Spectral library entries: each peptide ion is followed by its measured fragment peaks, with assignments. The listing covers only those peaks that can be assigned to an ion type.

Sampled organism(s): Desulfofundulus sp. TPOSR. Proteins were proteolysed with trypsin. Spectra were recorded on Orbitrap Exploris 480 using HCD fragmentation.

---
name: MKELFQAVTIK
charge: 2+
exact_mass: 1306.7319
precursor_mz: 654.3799
MZ: [1176.700,1048.606,947.498,919.565,848.440,806.479,659.410,649.340,645.370,642.377,588.855,580.343,531.351,502.270,389.185,371.180,361.246,276.135,260.197,260.144,243.118,147.113,130.087,129.103,120.081,104.053]
intensity: [5.69,64.60,4.28,29.52,3.52,33.45,11.38,3.75,3.48,4.95,21.67,2.82,9.15,6.54,20.12,3.90,12.90,2.62,5.26,19.07,3.50,13.87,5.27,100.00,8.44,12.56]
label: ["y10","y9","b8","y8","b7","y7","y6","b5","p-18^2","y6-17","y10^2","y10-17^2","y5","b4","b3","b3-18","y3","int(FQ)","y2","b2","b2-17","y1","y1-17","y1-18","immonium F","immonium M"]
ID confidence: 0.90

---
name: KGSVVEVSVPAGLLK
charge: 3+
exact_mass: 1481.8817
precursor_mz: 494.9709
MZ: [786.439,784.499,768.428,699.403,697.465,600.335,598.395,582.328,501.345,471.295,452.290,430.304,393.725,384.719,372.227,339.203,299.701,260.197,244.131,226.120,187.108,169.099,159.114,147.114,129.103,102.056]
intensity: [21.57,16.75,35.42,16.13,5.05,32.98,100.00,5.07,7.83,12.05,10.21,7.18,4.56,6.17,6.91,16.92,36.79,4.92,4.23,9.72,10.85,4.99,6.70,5.71,9.23,6.57]
label: ["b8","y8","b8-18","b7","y7","b6","y6","b6-18","y5","b5","int(PAGLL)","y4","b8^2","b8-18^2","b4","int(PAGL)","y6^2","y2","int(GSV)","int(PAG)","int(SV)","b2-17","int(SV-28)","y1","y1-18","immonium E"]
ID confidence: 0.99